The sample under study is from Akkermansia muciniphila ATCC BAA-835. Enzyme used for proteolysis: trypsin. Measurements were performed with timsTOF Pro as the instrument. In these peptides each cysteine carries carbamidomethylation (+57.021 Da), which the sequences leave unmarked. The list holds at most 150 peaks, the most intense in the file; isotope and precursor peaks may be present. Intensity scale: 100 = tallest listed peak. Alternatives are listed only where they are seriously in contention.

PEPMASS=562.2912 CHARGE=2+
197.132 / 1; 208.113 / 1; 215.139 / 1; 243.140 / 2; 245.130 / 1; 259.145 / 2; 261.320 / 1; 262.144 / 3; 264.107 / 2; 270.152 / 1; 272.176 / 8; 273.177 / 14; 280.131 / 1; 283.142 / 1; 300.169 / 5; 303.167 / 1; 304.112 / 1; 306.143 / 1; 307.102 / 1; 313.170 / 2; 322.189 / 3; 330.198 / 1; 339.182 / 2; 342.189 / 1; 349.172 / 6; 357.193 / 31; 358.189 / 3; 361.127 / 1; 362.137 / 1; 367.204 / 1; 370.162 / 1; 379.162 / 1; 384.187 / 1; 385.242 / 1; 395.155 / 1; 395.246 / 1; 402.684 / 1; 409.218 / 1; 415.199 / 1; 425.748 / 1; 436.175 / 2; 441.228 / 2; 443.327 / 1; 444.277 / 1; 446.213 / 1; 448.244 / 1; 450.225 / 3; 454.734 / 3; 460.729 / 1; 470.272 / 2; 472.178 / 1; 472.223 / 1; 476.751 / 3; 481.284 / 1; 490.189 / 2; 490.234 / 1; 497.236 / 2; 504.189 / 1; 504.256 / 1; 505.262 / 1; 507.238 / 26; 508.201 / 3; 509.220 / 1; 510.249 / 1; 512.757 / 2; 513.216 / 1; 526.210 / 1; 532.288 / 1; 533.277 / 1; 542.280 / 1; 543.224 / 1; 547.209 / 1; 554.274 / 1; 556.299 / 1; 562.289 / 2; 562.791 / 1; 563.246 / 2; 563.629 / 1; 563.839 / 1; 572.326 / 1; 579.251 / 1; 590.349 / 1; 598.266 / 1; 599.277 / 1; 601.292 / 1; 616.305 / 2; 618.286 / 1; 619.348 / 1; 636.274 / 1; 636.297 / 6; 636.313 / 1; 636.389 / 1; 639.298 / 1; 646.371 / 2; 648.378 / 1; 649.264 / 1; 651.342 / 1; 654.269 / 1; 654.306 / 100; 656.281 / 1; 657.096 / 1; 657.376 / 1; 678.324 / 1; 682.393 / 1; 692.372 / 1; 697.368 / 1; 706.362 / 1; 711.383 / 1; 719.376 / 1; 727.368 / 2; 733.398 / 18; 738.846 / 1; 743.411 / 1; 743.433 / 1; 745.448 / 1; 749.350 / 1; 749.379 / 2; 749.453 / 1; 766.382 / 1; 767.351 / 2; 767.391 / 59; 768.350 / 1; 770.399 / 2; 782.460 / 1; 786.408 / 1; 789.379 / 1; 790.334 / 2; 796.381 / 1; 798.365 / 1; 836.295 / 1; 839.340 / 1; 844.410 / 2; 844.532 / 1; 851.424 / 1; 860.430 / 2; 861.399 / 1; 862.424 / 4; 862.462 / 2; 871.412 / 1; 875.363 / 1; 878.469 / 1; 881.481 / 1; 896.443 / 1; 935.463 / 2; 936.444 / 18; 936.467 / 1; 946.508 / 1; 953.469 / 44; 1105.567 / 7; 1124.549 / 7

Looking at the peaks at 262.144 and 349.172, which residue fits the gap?
The difference is 87.028, which corresponds to serine (S), residue mass 87.032.

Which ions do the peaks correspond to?
262.144 y2, 349.172 y3, 450.225 y4, 507.238 y5, 654.306 y6, 767.391 y7, 953.469 y8, 357.193 b3, 470.272 b4, 862.462 b8, 636.297 y6-H2O, 749.379 y7-H2O, 935.463 y8-H2O, 936.444 y8-NH3, 339.182 b3-H2O, 562.289 prec++, 272.176 IW-CO internal, 300.169 IW internal, 304.112 TSD internal, 306.143 FGT internal, 504.256 WIFG internal, 562.791 prec++ iso1, 936.467 y8-H2O iso1

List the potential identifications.
#1 GIWIFGTSDK, confident, 99%

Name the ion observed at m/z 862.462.
Ion b8 is the peak at m/z 862.462: the first 8 residues (GIWIFGTS), charge 1+.

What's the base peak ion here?
m/z 654.306: y6, the last 6 residues (FGTSDK), charge 1+.